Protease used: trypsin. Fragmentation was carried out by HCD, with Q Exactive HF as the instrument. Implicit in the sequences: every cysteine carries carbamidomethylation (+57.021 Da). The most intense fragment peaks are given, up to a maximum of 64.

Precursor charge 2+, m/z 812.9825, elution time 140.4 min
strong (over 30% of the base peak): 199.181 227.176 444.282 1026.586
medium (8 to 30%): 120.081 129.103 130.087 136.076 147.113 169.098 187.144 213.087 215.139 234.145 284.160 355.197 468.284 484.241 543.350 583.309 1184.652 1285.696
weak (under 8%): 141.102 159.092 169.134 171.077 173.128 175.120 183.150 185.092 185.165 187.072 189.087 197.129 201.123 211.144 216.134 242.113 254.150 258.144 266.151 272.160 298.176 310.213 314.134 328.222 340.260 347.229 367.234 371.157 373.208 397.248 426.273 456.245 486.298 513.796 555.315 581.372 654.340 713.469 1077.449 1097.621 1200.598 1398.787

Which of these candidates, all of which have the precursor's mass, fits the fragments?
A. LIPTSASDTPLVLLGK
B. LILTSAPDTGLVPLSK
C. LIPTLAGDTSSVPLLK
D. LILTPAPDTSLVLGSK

B, sequence LILTSAPDTGLVPLSK. b and y ions matched in the spectrum: 3 for A, 13 for B, 3 for C and 7 for D.

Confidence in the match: 99%
Interpreted peaks: 129.103 -> y1-H2O, 130.087 -> y1-NH3, 141.102 -> int AP-CO, 147.113 -> y1, 169.098 -> int AP, 169.134 -> int VP-CO, 171.077 -> int TS-H2O, 173.128 -> int LS-CO, 183.150 -> int PL-CO, 185.092 -> int PD-CO, 187.144 -> int LT-CO, 189.087 -> int TS, 197.129 -> int VP, 199.181 -> a2, 201.123 -> int LS, 211.144 -> int PL, 213.087 -> int PD, 215.139 -> int LT, 216.134 -> y2-H2O, 227.176 -> b2, 234.145 -> y2, 254.150 -> int TGL-H2O, 272.160 -> int TGL, 298.176 -> int PLS, 310.213 -> int LVP, 314.134 -> int PDT, 328.222 -> int ILT, 340.260 -> b3, 347.229 -> y3, 367.234 -> int GLVP, 371.157 -> int SAPD, 373.208 -> int LTSA, 397.248 -> int VPLS, 426.273 -> y4-H2O, 444.282 -> y4, 484.241 -> int PDTGL, 513.796 -> y10(2+), 543.350 -> y5, 581.372 -> b6-H2O, 583.309 -> int PDTGLV, 1026.586 -> y10, 1097.621 -> y11, 1184.652 -> y12, 1285.696 -> y13, 1398.787 -> y14